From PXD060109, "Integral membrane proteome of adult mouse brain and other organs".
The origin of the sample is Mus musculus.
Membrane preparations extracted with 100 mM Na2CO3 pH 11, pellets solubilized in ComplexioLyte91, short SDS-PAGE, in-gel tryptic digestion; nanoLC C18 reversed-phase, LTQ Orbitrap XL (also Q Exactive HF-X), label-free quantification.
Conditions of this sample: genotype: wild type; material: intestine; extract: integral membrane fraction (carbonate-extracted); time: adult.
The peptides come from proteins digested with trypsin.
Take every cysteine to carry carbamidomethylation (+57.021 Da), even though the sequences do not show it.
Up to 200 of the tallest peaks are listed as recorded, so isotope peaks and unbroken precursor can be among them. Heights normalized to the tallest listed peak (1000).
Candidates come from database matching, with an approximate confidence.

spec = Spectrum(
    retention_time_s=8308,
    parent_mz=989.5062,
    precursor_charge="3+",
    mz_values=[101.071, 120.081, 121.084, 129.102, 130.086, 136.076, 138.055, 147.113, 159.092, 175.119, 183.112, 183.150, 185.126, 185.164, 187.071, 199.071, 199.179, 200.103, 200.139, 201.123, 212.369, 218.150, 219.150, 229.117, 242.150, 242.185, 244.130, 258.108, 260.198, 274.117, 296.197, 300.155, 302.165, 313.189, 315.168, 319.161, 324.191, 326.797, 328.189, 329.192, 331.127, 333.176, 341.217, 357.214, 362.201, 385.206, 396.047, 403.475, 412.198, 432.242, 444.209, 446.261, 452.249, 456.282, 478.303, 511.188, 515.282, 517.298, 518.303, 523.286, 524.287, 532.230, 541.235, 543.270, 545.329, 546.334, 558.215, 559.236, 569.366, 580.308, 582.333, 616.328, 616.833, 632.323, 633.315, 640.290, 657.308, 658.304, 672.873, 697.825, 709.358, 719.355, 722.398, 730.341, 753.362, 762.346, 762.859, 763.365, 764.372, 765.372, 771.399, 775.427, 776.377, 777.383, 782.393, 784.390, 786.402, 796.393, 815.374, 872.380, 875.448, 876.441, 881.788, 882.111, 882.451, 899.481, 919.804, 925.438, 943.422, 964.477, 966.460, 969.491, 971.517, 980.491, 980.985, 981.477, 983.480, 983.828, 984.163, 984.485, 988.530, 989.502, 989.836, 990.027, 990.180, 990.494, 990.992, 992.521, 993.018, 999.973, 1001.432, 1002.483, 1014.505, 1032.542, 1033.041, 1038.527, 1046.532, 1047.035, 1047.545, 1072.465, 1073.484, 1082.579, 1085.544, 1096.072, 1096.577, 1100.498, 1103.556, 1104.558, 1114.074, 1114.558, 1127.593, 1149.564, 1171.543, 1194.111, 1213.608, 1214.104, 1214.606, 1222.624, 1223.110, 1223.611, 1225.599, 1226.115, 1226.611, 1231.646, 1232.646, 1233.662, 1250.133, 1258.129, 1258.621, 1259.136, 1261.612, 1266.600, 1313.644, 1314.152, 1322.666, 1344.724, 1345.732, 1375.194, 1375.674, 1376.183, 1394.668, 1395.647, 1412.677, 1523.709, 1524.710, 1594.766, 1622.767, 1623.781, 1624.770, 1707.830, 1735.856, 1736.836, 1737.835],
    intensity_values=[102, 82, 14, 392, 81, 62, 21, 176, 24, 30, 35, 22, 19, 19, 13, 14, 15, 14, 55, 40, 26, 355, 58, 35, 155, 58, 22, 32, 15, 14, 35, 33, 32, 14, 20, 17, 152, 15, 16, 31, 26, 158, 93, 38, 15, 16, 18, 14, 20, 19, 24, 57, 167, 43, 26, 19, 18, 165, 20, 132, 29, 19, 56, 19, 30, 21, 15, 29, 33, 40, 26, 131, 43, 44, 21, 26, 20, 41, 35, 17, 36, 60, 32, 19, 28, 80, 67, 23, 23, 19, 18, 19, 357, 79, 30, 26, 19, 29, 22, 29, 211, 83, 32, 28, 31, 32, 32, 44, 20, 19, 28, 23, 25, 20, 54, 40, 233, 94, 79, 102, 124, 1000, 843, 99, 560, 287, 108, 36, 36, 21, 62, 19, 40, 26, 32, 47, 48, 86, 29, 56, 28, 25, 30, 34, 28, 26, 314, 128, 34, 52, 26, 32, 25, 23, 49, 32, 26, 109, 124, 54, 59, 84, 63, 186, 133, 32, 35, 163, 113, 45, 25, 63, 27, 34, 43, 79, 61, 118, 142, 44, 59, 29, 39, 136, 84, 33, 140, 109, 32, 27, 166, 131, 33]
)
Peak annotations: y1 +K 147.113 | y2 +A 218.150 | y3 +D 333.176 | y4 +L 446.261 | y5 +A 517.298 | y6 +D 632.323 | y7 +S 719.355 | y8 +G 776.377 | y9 +V 875.448 | y11 +DL 1103.556 | y12 +K 1231.646 | y12^2 616.328 | y13 +L 1344.724 | y13^2 672.873 | y14^2 +V 722.398 | y18^2 992.521 | y20^2 +SR 1114.074 | y21^2 +C 1194.111 | y22^2 +G 1222.624 | y23^2 +A 1258.129 | b3 +[-17.0265]-QVL 324.191 | b4 +Q 452.249 | b5 +A 523.286 | b6 +G 580.308 | b9 +CSR 983.480 | b11 +PW 1266.600 | b12 +Q 1394.668 | b12^2 697.825 | b13 +E 1523.709 | b13^2 762.346 | b14 +V 1622.767 | b15 +L 1735.856 | b18^2 +KDL 1046.532 | b19^2 +V 1096.072 | b22^2 +GSD 1225.599 | b25^2 +ALD 1375.194 | y1-H2O 129.102 | y1-NH3 130.086 | y2-H2O 200.139 | y2-NH3 201.123 | y3-H2O 315.168 | y11-H2O 1085.544 | y11-H2O^2 543.270 | y22-H2O^2 1213.608 | y24-NH3^2 1313.644 | b17-H2O^2 980.985 | a2 183.112 | a3 296.197 | a14 1594.766 | prec-NH3^3 983.828 | prec^3 989.502 | internal AL 185.126 | internal DA 187.071 | internal QA 200.103 | internal EV 229.117 | internal LQ 242.150 | internal LK 242.185 | internal KD 244.130 | internal QE 258.108 | internal DAL 300.155 | internal DLV 328.189 | internal VLQ 341.217 | internal LKD 357.214 | internal DLVG 385.206 | internal PWQ 412.198 | internal VLKD 456.282 | imm. Q 101.071 | imm. W 159.092 | y2 13C 219.150 | y5 13C 518.303 | b5 13C 524.287 | y12^2 13C 616.833 | y8 13C 777.383 | prec-NH3^3 13C 984.163 | b9 13C 984.485 | prec^3 13C 989.836 | y18^2 13C 993.018 | b18^2 13C 1047.035 | b18^2 13C2 1047.545 | b19^2 13C 1096.577 | y11 13C 1104.558 | y22-H2O^2 13C 1214.104 | y22-H2O^2 13C2 1214.606 | y12 13C 1232.646 | y23^2 13C 1258.621 | y24-NH3^2 13C 1314.152 | y13 13C 1345.732 | b13 13C 1524.710 | b14 13C 1623.781
Top hit: [-17.0265]-QVLQAGCSRPWQEVLKDLVGSDALDAK
Confidence in the match: 99%
Theoretical neutral mass: 2965.4968 Da
Precursor mass error: +0.0 ppm
Cleavages seen: 21 of 26
Observed mass: 2965.497 Da
Stretches of unproven order: Q1-L3, S8-R9, P10-W11, D17-L18